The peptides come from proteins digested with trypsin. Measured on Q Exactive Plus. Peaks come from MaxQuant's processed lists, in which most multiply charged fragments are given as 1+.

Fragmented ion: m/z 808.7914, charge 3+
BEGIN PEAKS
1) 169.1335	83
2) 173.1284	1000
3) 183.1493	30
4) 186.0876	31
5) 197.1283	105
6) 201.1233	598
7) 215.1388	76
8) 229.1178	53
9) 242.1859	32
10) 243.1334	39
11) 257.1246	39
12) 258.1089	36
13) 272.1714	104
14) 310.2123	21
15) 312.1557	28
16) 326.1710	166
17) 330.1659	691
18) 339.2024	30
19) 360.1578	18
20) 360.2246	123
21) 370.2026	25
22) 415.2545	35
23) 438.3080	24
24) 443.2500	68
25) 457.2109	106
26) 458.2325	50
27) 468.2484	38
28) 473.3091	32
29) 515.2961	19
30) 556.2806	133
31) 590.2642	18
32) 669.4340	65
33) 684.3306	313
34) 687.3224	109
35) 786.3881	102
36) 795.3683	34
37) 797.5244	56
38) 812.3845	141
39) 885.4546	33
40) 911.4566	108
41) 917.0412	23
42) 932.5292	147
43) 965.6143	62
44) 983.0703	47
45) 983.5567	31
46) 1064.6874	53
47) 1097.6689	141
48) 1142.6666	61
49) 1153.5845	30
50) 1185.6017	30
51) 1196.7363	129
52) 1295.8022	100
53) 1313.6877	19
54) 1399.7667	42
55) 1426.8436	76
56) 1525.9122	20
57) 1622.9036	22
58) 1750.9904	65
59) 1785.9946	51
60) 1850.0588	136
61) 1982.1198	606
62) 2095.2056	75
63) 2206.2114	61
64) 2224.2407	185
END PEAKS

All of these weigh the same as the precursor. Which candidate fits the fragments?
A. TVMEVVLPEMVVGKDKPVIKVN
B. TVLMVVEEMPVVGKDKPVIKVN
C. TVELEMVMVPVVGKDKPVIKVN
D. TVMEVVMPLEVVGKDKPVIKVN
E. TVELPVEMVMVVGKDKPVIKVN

E

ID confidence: 99%
Peak annotations: y3+ 360.2246, y4+ 473.3091, y6+ 669.4340, y7+ 797.5244, y10+ 1097.6689, y11+ 1196.7363, y12+ 1295.8022, y13+ 1426.8436, y14+ 1525.9122, y16+ 1785.9946, y18+ 1982.1198, y19+ 2095.2056, y20+ 2224.2407, b2+ 201.1233, b3+ 330.1659, b4+ 443.2500, b3-H2O+ 312.1557, a2+ 173.1284, a4+ 415.2545, internal PV-CO 169.1335, internal PV 197.1283, internal EL-CO 215.1388, internal VE 229.1178, internal IK 242.1859, internal EL 243.1334, internal LPV 310.2123, internal PVE 326.1710, internal VEM 360.1578, internal KPVI 438.3080, internal PVEM 457.2109, internal PVEMV 556.2806, internal PVEMVM 687.3224